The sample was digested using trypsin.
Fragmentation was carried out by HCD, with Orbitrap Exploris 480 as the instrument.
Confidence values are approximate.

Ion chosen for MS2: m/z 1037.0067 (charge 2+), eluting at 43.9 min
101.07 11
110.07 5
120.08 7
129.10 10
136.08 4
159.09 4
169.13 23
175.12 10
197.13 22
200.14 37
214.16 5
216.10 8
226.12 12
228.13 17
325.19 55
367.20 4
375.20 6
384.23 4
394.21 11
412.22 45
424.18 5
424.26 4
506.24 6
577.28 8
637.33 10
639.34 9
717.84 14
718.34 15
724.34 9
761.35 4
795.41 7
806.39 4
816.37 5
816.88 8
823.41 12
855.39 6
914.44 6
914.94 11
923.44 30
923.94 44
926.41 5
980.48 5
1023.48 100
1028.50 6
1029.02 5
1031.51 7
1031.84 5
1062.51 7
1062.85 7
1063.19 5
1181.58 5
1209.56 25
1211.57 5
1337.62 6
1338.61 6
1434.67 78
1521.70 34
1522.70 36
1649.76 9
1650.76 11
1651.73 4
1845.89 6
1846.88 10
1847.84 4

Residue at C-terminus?
That is arginine (R).

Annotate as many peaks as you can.
175.12,y1
375.20,y3
506.24,y4
577.28,y5
724.34,y6
855.39,y7
926.41,y8
1023.48,y9
1209.56,y10
1337.62,y11
1434.67,y12
717.84,y12²⁺
1521.70,y13
761.35,y13²⁺
1649.76,y14
1845.89,y16
923.44,y16²⁺
228.13,b2
325.19,b3
424.26,b4
639.34,b6
816.37,y14-H2O²⁺
816.88,y14-NH3²⁺
914.44,y16-H2O²⁺
914.94,y16-NH3²⁺
200.14,a2
1028.50,parent-NH3²⁺
169.13,internal PV-CO
197.13,internal PV
216.10,internal QS
226.12,internal PQ
412.22,internal PVQS
637.33,internal PVQSPQ
101.07,immonium Q
120.08,immonium F
159.09,immonium W
718.34,y12²⁺ isotope
923.94,y16²⁺ isotope
1338.61,y11 isotope
1522.70,y13 isotope
1650.76,y14 isotope
1846.88,y16 isotope

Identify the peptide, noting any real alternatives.
NIPVQSPQWPAMFAMAER [99%]

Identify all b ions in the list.
b2, b3, b4 and b6.

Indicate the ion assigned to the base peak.
At m/z 1023.48: y9, corresponding to the last 9 residues (PAMFAMAER), charge 1+.

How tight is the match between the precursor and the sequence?
Theoretical m/z 1037.0059; mass error +0.8 ppm.

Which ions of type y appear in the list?
y1, y3, y4, y5, y6, y7, y8, y9, y10, y11, y12, y13, y14 and y16.